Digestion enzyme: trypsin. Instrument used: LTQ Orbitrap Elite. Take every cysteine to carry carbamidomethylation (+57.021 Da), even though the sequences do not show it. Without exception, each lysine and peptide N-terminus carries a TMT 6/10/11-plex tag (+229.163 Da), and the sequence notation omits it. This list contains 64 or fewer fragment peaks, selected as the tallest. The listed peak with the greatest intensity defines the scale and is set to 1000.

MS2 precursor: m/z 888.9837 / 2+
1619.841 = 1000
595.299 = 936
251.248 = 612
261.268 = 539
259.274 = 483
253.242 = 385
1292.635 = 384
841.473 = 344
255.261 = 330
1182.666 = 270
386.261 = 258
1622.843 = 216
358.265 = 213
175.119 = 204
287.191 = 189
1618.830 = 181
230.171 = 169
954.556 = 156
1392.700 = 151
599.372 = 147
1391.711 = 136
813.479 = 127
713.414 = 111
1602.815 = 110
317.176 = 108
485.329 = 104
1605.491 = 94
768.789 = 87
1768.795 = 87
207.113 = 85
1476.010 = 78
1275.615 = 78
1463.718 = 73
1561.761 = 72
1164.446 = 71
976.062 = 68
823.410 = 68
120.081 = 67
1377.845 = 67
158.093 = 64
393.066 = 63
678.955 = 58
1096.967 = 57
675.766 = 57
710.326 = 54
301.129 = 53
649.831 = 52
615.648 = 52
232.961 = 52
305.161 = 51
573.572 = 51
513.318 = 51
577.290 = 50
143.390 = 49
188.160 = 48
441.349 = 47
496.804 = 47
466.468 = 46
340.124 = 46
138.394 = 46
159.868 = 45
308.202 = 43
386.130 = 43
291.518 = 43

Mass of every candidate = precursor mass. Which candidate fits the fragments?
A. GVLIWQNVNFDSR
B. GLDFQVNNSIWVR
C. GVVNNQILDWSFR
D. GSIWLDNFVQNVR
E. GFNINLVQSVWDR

GVVNNQILDWSFR, labeled C. Per candidate, the matched b and y ions number 4 for A, 2 for B, 14 for C, 2 for D and 2 for E.

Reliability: firm, 99%
Interpreted peaks: [(120.081, "imm(F)"), (158.093, "y1-NH3"), (175.119, "y1"), (230.171, "intact tag"), (287.191, "b1"), (305.161, "y2-NH3"), (358.265, "a2"), (386.261, "b2"), (485.329, "b3"), (577.290, "y4-H2O"), (595.299, "y4"), (599.372, "b4"), (710.326, "y5"), (713.414, "b5"), (813.479, "a6"), (823.410, "y6"), (841.473, "b6"), (954.556, "b7"), (1182.666, "b9"), (1275.615, "y10-NH3"), (1292.635, "y10"), (1391.711, "y11")]